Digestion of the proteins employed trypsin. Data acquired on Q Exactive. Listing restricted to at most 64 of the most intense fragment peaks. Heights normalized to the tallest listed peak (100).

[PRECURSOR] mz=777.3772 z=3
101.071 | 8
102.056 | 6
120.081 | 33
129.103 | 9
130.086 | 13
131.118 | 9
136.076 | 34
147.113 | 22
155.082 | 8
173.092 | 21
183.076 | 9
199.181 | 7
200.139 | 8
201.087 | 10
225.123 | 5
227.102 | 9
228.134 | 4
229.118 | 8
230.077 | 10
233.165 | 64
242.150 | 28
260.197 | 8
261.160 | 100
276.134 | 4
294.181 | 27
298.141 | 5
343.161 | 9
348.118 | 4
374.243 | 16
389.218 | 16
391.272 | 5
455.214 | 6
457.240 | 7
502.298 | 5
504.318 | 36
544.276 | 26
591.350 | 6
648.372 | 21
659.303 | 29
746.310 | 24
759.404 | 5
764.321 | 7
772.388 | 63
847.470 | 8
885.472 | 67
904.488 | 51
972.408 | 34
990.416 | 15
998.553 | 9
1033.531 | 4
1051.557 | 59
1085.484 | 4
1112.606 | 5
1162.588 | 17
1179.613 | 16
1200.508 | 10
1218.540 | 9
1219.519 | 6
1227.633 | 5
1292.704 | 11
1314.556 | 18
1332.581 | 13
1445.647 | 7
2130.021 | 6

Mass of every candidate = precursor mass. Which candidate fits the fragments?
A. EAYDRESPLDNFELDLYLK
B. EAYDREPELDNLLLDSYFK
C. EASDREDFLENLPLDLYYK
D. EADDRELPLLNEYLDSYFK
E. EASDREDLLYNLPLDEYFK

Answer: B
Ion types: b and y; matched: 5 for A, 17 for B, 3 for C, 8 for D and 5 for E.

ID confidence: almost certain
Annotation: y1 at 147.113, y2 at 294.181, y3 at 457.240, y4 at 544.276, y5 at 659.303, y6 at 772.388, y7 at 885.472, y8 at 998.553, y9 at 1112.606, y10 at 1227.633, y17 at 2130.021, b2 at 201.087, b6 at 764.321, b8 at 990.416, b10 at 1218.540, b11 at 1332.581, b12 at 1445.647, y1-H2O at 129.103, y1-NH3 at 130.086, b2-H2O at 183.076, b6-H2O at 746.310, b8-H2O at 972.408, b9-H2O at 1085.484, b10-H2O at 1200.508, b11-H2O at 1314.556, a1 at 102.056, a2 at 173.092, internal NL-CO at 200.139, internal EP at 227.102, internal NL at 228.134, internal LD at 229.118, internal DN at 230.077, internal LDN at 343.161, internal PELD at 455.214, F immonium at 120.081, Y immonium at 136.076